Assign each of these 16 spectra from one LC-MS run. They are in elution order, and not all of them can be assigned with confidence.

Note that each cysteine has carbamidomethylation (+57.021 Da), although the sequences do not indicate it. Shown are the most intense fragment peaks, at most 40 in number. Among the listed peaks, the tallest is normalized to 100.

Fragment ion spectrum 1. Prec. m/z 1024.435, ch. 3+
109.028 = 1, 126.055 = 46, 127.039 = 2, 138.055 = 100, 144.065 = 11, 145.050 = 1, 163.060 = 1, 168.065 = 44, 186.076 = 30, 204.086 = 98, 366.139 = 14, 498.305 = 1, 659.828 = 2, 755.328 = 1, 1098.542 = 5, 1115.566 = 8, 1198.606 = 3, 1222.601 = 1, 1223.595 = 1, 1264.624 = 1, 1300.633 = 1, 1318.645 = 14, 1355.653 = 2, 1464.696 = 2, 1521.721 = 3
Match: STEVSNHTLK with an N-glycan of about 1956 Da, composition not settled - 90%
What each peak is: ox HexNAc fragment at 138.06, ox HexNAc at 204.09, ox HexNAc-2H2O at 168.07, ox HexNAc-H2O at 186.08, ox HexHexNAc at 366.14, Y1 at 1318.65, ox HexNAc fragment at 144.07, Y0 at 1115.57, Y2 at 1521.72, Y1²⁺ at 659.83, Y1+Fuc at 1464.70, y4 at 498.31, b7 at 755.33

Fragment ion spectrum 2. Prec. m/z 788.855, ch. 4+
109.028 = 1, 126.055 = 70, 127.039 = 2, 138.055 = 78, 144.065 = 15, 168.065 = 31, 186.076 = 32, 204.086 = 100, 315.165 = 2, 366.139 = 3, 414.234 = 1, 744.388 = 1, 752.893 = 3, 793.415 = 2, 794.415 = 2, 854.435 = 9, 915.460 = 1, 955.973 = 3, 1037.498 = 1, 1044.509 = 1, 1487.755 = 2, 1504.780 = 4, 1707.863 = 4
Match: VSQVLHEGGHNVTK plus an N-glycan near 1648 Da; its composition is open - 90%
What each peak is: ox HexNAc at 204.09, ox HexNAc fragment at 138.06, ox HexNAc-H2O at 186.08, ox HexNAc-2H2O at 168.07, ox HexNAc fragment at 144.07, Y1²⁺ at 854.44, Y1 at 1707.86, Y0 at 1504.78, ox HexHexNAc at 366.14, Y0²⁺ at 752.89, Y2²⁺ at 955.97, b7 iso1 at 794.42, b7 at 793.42, b3 at 315.17, b10 at 1044.51, b4 at 414.23

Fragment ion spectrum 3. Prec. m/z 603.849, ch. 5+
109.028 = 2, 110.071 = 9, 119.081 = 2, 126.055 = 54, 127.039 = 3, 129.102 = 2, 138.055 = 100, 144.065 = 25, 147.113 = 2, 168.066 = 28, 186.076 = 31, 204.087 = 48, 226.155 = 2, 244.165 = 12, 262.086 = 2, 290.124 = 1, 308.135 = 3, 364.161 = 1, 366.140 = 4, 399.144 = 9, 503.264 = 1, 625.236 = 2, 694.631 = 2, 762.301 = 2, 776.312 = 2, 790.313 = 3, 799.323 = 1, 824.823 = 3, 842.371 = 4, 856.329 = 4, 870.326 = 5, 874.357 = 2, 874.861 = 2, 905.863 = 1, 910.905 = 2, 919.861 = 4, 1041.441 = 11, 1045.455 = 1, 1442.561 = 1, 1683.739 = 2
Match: TCHPEHFQCTSGHCVPK and O-linked sugar of composition HexNAc3Hex2 (+933.344 Da), position not fixed by the fragments - 90%
What each peak is: ox HexNAc fragment at 138.06, ox HexNAc at 204.09, ox HexNAc-H2O at 186.08, ox HexNAc-2H2O at 168.07, ox HexNAc fragment at 144.07, y2 at 244.17, Y0²⁺ at 1041.44, Imm-H at 110.07, b3 at 399.14, b14²⁺ at 870.33, y14²⁺ at 842.37, ox HexHexNAc at 366.14, b15²⁺ at 919.86, b13²⁺ at 790.31, y2-H2O at 226.16, b6 at 762.30, y14 at 1683.74, y15²⁺ at 910.91, Y0³⁺ at 694.63, b2 at 262.09, y1-H2O at 129.10, b5 at 625.24, y1 at 147.11, y4 at 503.26, y9 at 1045.46, internal-HPE at 364.16, b12 at 1442.56, internal-PEHFQC at 799.32

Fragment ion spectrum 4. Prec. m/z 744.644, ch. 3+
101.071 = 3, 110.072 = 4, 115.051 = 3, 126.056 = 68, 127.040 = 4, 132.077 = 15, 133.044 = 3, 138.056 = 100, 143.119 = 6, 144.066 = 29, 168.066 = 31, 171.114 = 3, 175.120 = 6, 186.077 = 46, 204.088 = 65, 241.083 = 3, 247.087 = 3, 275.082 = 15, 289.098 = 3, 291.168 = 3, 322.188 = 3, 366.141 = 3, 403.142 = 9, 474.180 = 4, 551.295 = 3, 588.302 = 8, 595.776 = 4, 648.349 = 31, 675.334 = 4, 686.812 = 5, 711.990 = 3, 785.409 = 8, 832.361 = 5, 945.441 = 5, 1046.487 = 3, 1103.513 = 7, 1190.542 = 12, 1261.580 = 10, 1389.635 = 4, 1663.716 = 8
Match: NCQASGTCHPTQFR with O-linked sugar of composition HexNAc2Hex1 (+568.212 Da) (unlocalised) - 90%
What each peak is: ox HexNAc fragment at 138.06, ox HexNAc at 204.09, ox HexNAc-H2O at 186.08, y5 at 648.35, ox HexNAc-2H2O at 168.07, ox HexNAc fragment at 144.07, b2 at 275.08, y10 at 1190.54, y11 at 1261.58, b3 at 403.14, y6 at 785.41, Y0 at 1663.72, y9 at 1103.51, y1 at 175.12, Y0²⁺ at 832.36, y7 at 945.44, y12-NH3²⁺ at 686.81, y12 at 1389.64, Imm-H at 110.07, b4 at 474.18, y10²⁺ at 595.78, Imm-Q at 101.07, ox HexHexNAc at 366.14, y2 at 322.19, a2 at 247.09, Imm-C(cam) at 133.04, internal-CQ at 289.10, y4 at 551.30, y8 at 1046.49

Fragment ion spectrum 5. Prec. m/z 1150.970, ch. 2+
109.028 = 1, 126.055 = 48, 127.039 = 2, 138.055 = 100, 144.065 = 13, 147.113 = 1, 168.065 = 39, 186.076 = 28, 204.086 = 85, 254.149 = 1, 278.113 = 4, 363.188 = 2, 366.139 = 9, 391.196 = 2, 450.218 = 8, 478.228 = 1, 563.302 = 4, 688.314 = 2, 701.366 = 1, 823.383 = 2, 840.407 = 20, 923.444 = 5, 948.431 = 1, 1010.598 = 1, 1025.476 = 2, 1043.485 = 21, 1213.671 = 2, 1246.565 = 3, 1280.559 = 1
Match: YN[+1460.5288]ISSEK - 90%
Theoretical neutral mass: 2299.9313 Da | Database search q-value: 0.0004 | Protein match: Low-density lipoprotein receptor-related protein 2 (Lrp2, A2ARV4) | Protein positions: 4069-4075 | Species: Mus musculus | Order not fixed by the main ion series: Y1-N2, S5-E6
What each peak is: ox HexNAc fragment at 138.06, ox HexNAc at 204.09, ox HexNAc-2H2O at 168.07, ox HexNAc-H2O at 186.08, Y1 at 1043.49, Y0 at 840.41, ox HexNAc fragment at 144.07, ox HexHexNAc at 366.14, y4 at 450.22, b2 at 278.11, y5 at 563.30, Y2 at 1246.57, b3 at 391.20, y3 at 363.19, b4 at 478.23, y1 at 147.11

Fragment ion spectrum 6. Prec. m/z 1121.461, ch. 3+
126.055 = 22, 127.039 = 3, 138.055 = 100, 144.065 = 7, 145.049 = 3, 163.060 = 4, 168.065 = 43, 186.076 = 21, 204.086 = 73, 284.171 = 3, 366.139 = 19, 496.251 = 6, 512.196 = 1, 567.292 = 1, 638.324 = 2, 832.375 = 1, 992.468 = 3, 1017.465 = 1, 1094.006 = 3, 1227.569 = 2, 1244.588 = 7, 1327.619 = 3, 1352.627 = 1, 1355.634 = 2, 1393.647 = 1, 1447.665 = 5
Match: NLSYEAAPDHK, glycosylated (about 2118 Da of glycan, composition uncertain) - 90%
What each peak is: ox HexNAc fragment at 138.06, ox HexNAc at 204.09, ox HexNAc-2H2O at 168.07, ox HexNAc-H2O at 186.08, ox HexHexNAc at 366.14, ox HexNAc fragment at 144.07, Y0 at 1244.59, y4 at 496.25, Y1 at 1447.67, y2 at 284.17, y6 at 638.32, y5 at 567.29, ox HexHexNAcFuc at 512.20, y9 at 1017.47

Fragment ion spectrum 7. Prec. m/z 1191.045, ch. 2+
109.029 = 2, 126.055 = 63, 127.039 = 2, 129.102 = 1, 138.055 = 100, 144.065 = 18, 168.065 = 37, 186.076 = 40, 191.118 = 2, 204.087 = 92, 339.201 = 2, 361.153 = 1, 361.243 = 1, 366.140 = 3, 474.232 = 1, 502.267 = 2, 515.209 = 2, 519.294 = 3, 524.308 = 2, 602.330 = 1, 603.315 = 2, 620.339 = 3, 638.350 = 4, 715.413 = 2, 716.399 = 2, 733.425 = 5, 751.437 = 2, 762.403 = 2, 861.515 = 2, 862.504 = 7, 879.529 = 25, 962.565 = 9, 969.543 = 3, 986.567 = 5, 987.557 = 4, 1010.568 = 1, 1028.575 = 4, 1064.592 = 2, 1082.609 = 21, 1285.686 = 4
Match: KLN[+1501.5553]YTLK - 90%
Theoretical neutral mass: 2380.0779 Da | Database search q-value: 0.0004 | Protein match: Aminopeptidase N (Anpep, P97449) | Protein positions: 126-132 | Species: Mus musculus | Order not fixed by the main ion series: none
What each peak is: ox HexNAc fragment at 138.06, ox HexNAc at 204.09, ox HexNAc-H2O at 186.08, ox HexNAc-2H2O at 168.07, Y0 at 879.53, Y1 at 1082.61, ox HexNAc fragment at 144.07, b6 at 733.43, Y2 at 1285.69, y5 at 638.35, ox HexHexNAc at 366.14, b5 at 620.34, b4 at 519.29, y4 at 524.31, y6 at 751.44, b6-NH3 at 716.40, b5-NH3 at 603.32, b4-NH3 at 502.27, b6-H2O at 715.41, b3-NH3 at 339.20, b5-H2O at 602.33, y1-H2O at 129.10, y3 at 361.24

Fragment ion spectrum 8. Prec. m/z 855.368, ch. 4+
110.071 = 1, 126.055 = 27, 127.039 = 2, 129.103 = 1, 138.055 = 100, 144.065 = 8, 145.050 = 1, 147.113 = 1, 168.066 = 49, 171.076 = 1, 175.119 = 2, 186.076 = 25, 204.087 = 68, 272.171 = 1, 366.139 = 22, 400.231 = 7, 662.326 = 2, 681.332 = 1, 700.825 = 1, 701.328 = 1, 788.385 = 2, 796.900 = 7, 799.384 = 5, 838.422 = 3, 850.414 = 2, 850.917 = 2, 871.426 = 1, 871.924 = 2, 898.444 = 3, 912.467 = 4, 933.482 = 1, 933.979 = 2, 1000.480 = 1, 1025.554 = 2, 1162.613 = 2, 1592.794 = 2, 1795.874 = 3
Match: N[+1825.6610]STQHIIHFDQPR - 90%
Theoretical neutral mass: 3417.4465 Da | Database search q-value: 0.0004 | Protein match: Neprilysin (Mme, Q61391) | Protein positions: 211-223 | Species: Mus musculus | Order not fixed by the main ion series: N1-Q4, F9-D10
What each peak is: ox HexNAc fragment at 138.06, ox HexNAc at 204.09, ox HexNAc-2H2O at 168.07, ox HexNAc-H2O at 186.08, ox HexHexNAc at 366.14, ox HexNAc fragment at 144.07, y3 at 400.23, Y0²⁺ at 796.90, y6 at 799.38, y7 at 912.47, Y1²⁺ at 898.44, Y1 at 1795.87, Y0 at 1592.79, y8 at 1025.55, y5 at 662.33, y9 at 1162.61, y1 at 175.12, y2 at 272.17, b12-NH3²⁺ at 701.33, Imm-H at 110.07, b6 at 681.33

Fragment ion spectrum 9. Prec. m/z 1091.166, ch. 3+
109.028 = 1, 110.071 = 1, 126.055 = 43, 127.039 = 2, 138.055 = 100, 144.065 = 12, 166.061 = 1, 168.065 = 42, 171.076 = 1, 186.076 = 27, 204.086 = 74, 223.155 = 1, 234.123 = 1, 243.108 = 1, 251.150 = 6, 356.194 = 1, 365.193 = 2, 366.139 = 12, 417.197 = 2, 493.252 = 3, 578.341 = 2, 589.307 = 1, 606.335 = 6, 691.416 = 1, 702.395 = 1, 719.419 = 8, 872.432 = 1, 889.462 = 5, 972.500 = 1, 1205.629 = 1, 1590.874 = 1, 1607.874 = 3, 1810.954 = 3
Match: LHNQLLPN[+1663.6082]TTTVEK - 90%
Theoretical neutral mass: 3270.4760 Da | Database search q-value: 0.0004 | Protein match: Glutathione hydrolase 1 proenzyme (Ggt1, Q60928) | Protein positions: 503-516 | Species: Mus musculus | Order not fixed by the main ion series: L1-H2, P7-K14
What each peak is: ox HexNAc fragment at 138.06, ox HexNAc at 204.09, ox HexNAc-2H2O at 168.07, ox HexNAc-H2O at 186.08, ox HexHexNAc at 366.14, ox HexNAc fragment at 144.07, b6 at 719.42, b5 at 606.34, b2 at 251.15, y8 at 889.46, b4 at 493.25, Y0 at 1607.87, Y1 at 1810.95, b3 at 365.19, a5 at 578.34, y8-NH3 at 872.43, internal-NQ at 243.11, b6-NH3 at 702.40, Imm-H at 110.07, b5-NH3 at 589.31, internal-NQL at 356.19, a2 at 223.16

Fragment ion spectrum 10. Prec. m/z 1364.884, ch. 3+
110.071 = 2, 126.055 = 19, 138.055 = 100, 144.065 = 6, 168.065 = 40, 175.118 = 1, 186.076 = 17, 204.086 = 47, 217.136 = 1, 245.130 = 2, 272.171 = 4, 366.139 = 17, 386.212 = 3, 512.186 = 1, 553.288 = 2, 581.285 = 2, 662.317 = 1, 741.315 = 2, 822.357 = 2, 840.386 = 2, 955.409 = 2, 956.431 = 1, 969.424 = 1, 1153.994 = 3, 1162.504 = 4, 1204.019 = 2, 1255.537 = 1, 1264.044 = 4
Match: MLAQHCVDANNTFCFENPR with an N-glycan of about 1769 Da, composition not settled - 90%
What each peak is: ox HexNAc fragment at 138.06, ox HexNAc at 204.09, ox HexNAc-2H2O at 168.07, ox HexNAc-H2O at 186.08, ox HexHexNAc at 366.14, ox HexNAc fragment at 144.07, y2 at 272.17, Y0²⁺ at 1162.50, Y1²⁺ at 1264.04, y3 at 386.21, b5 at 581.29, b6 at 741.32, b8 at 955.41, a5 at 553.29, y6 at 822.36, b2 at 245.13, Imm-H at 110.07, b7 at 840.39, a2 at 217.14, y7 at 969.42, y1 at 175.12, y5 at 662.32

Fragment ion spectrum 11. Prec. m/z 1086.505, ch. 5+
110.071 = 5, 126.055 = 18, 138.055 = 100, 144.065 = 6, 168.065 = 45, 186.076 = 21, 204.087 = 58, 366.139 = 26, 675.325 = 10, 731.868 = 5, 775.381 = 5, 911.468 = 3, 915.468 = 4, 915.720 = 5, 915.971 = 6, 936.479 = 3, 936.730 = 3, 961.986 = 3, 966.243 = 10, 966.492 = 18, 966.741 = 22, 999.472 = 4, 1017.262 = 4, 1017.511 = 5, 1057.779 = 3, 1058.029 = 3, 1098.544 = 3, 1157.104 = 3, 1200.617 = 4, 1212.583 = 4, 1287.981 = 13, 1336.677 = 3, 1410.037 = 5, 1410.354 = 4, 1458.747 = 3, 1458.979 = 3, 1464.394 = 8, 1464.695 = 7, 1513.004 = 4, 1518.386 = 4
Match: unassigned

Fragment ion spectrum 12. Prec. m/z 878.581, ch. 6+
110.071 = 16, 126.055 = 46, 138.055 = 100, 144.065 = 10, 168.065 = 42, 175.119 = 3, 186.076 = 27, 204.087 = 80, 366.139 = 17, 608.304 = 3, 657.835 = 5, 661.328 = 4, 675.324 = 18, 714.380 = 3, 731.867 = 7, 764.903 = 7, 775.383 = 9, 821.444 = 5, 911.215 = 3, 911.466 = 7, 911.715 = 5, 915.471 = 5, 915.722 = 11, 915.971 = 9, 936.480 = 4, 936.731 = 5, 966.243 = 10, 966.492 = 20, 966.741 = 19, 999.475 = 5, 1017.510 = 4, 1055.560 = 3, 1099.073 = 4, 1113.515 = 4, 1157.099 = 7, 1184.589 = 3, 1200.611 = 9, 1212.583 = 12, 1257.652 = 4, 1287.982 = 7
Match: IRDQELEDNVHISPN[+1606.5867]GSIITIVGTRPSNHGAYR isolated at M+1 - 90%
Theoretical neutral mass: 5264.4479 Da | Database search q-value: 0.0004 | Protein match: Basement membrane-specific heparan sulfate proteoglycan core protein (Hspg2, E9PZ16) | Protein positions: 3055-3087 | Species: Mus musculus | Order not fixed by the main ion series: I1-D8, P14-I18, G23-Y32
What each peak is: ox HexNAc fragment at 138.06, ox HexNAc at 204.09, ox HexNAc-2H2O at 168.07, ox HexNAc-H2O at 186.08, Y1⁴⁺ iso1 at 966.49, Y1⁴⁺ iso2 at 966.74, b11²⁺ at 675.32, ox HexHexNAc at 366.14, Imm-H at 110.07, b10 at 1212.58, Y0⁴⁺ iso1 at 915.72, ox HexNAc fragment at 144.07, Y1⁴⁺ at 966.24, Y0⁴⁺ iso2 at 915.97, b13²⁺ at 775.38, y14²⁺ at 764.90, b12²⁺ at 731.87, Y1³⁺ at 1287.98, b8 at 999.48, y15²⁺ at 821.44, Y0⁴⁺ at 915.47, y12²⁺ at 657.84, y21²⁺ at 1099.07, b9 at 1113.52, y20²⁺ at 1055.56, a10 at 1184.59, y13²⁺ at 714.38, y1 at 175.12, y11²⁺ at 608.30

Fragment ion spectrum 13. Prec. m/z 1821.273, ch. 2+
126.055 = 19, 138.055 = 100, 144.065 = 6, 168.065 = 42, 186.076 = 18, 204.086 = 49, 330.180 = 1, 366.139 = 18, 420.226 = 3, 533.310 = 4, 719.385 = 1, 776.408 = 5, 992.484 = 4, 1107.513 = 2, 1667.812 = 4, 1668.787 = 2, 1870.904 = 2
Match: no confident match

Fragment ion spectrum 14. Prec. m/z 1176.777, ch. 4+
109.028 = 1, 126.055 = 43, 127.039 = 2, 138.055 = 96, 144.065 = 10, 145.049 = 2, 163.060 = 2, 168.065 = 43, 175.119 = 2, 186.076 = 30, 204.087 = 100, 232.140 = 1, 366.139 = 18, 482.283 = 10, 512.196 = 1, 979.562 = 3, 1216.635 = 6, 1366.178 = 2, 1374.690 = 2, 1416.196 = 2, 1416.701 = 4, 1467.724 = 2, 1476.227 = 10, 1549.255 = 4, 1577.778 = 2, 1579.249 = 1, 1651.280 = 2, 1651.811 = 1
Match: SNDSFSAASIIFSNGRDLLVGDLHGR with an N-glycan of about 1956 Da, composition not settled - 90%
What each peak is: ox HexNAc at 204.09, ox HexNAc fragment at 138.06, ox HexNAc-2H2O at 168.07, ox HexNAc-H2O at 186.08, ox HexHexNAc at 366.14, ox HexNAc fragment at 144.07, y4 at 482.28, Y1²⁺ at 1476.23, y23²⁺ at 1216.64, Y1+Fuc²⁺ at 1549.26, y9 at 979.56, Y0²⁺ at 1374.69, Y2²⁺ at 1577.78, y1 at 175.12, y2 at 232.14, ox HexHexNAcFuc at 512.20

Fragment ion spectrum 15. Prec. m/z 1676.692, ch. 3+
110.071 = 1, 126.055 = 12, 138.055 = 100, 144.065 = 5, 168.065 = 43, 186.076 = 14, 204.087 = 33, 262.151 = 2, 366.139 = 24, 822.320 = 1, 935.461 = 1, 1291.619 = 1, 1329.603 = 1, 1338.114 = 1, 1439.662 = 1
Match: no confident match

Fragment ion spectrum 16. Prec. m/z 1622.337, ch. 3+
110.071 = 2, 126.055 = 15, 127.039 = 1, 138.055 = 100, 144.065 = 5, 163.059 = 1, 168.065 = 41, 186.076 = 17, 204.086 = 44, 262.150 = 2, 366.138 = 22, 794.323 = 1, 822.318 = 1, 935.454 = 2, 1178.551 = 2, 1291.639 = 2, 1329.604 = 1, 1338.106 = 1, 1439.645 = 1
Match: DSGFFMHFN[+2188.7398]TSILNEGATAMLESR isolated at M+1 - 90%
Theoretical neutral mass: 4862.9554 Da | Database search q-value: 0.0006 | Protein match: Meprin A subunit beta (Mep1b, Q61847) | Protein positions: 308-331 | Species: Mus musculus | Order not fixed by the main ion series: D1-H7, F8-I12, N14-E15, G16-E22, S23-R24
What each peak is: ox HexNAc fragment at 138.06, ox HexNAc at 204.09, ox HexNAc-2H2O at 168.07, ox HexHexNAc at 366.14, ox HexNAc-H2O at 186.08, ox HexNAc fragment at 144.07, y9 at 935.45, y12 at 1291.64, y2 at 262.15, y11 at 1178.55, Imm-H at 110.07, b7 at 822.32, Y1²⁺ at 1439.65, Y0²⁺ at 1338.11, a7 at 794.32

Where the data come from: Sample: Mus musculus. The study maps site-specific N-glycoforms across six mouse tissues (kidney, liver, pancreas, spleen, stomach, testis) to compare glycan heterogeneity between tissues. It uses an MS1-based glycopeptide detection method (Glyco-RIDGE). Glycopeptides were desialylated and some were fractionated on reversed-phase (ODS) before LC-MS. Experimental condition: material: kidney. Digestion was done with trypsin. For these measurements the instrument was LTQ Orbitrap Velos.